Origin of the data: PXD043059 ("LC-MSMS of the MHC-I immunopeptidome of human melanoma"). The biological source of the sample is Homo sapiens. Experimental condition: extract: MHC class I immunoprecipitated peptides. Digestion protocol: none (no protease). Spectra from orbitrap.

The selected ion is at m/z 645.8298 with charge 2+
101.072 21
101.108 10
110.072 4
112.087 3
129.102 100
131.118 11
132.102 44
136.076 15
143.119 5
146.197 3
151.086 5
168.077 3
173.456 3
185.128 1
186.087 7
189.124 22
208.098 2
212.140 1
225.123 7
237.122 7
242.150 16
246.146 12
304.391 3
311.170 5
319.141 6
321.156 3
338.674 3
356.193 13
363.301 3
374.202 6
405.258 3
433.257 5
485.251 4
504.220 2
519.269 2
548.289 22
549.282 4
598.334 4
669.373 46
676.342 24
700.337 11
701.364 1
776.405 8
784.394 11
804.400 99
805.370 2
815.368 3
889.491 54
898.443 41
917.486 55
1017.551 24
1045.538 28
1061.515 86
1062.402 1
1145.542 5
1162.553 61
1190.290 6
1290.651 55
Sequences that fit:
#1 KTYNDALFRY (99%)
Modified residues: none; Precursor mass error: +3.6 ppm; Intensity explained: 34%; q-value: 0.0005; Taxon: Homo sapiens
Assigned peaks:
y3	485.251
y4	598.334
y5	669.373
y6	784.394
y7	898.443
y8	1061.515
y9	1162.553
y2-NH3	321.156
b2-H2O	212.140
a1	101.108
parent	1290.651
imm. R-NH3	112.087
imm. Y	136.076